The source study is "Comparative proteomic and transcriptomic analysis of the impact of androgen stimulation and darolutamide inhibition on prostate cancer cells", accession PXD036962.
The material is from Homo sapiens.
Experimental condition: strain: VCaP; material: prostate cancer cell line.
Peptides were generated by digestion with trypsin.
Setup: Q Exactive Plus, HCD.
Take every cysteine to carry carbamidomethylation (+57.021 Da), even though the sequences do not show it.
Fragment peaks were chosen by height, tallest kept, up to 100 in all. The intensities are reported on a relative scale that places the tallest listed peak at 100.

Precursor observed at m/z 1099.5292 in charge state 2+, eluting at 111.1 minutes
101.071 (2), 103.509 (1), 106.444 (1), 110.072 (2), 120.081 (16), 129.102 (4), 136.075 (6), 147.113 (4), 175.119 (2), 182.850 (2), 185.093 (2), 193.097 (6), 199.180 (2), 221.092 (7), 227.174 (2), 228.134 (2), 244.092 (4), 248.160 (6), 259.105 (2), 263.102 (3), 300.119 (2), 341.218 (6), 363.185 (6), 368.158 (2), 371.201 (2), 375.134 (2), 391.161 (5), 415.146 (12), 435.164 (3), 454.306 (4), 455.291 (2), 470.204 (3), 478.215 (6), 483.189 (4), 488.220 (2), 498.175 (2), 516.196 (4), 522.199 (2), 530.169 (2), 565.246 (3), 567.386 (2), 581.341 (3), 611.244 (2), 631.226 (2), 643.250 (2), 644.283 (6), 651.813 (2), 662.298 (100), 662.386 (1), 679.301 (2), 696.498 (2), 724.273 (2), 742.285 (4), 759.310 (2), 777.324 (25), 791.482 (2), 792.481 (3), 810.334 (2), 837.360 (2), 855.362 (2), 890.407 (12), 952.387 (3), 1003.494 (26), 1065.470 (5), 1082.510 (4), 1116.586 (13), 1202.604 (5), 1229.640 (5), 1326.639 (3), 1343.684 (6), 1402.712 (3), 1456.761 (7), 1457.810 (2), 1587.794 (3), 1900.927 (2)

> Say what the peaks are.
mz,ion
101.071,imm Q
120.081,imm F
129.102,y1-H2O
136.075,imm Y
147.113,y1
185.093,int(PS)
193.097,a2
199.180,int(LI-CO)
221.092,b2
227.174,int(LI)
228.134,int(LN)
244.092,int(DQ)
248.160,y2
263.102,int(FD)
300.119,int(DPS)
341.218,int(LNL)
363.185,y3
368.158,b3
375.134,int(DQM)
391.161,int(FDQ)
415.146,int(DPSD)
478.215,y4
483.189,b4
488.220,int(DQML)
516.196,int(PSDDT)
522.199,int(FDQM)
565.246,y5
611.244,b5
644.283,y6-H2O
662.298,y6
724.273,b6-H2O
742.285,b6
759.310,y7-H2O
777.324,y7
837.360,b7-H2O
855.362,b7
890.407,y8
952.387,b8-NH3
1003.494,y9
1065.470,b9-NH3
1082.510,b9
1116.586,y10
1229.640,y11
1343.684,y12
1456.761,y13

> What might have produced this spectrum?
GYFDQMLNLILLDPSDDTK (strong)

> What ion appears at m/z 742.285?
The m/z 742.285 peak is b6, meaning the first 6 residues (GYFDQM), charge 1+.

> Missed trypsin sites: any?
No, none.

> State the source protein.
Epiplakin (EPPK1, P58107), residues 747 to 765.

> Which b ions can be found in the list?
b2, b3, b4, b5, b6, b7 and b9.